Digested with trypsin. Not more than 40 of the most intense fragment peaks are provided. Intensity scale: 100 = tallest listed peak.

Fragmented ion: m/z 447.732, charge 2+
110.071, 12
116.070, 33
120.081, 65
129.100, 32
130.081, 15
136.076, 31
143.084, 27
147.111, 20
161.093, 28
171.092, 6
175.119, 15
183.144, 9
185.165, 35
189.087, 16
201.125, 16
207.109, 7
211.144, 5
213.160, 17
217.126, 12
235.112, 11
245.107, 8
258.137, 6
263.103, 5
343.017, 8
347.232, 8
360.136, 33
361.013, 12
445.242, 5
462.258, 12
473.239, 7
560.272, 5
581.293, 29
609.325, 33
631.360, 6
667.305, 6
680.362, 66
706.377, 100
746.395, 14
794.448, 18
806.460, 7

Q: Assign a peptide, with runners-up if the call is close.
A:
* STPFDLSK 99%

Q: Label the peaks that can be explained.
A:
imm(F) 120.081
y1 147.111
a2 161.093
b2 189.087
y3 347.232
y4 462.258
int PFDL 473.239
int PFDLS 560.272
y5 609.325
y6 706.377

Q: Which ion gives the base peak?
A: m/z 706.377 is due to y6, that is, the last 6 residues (PFDLSK), charge 1+.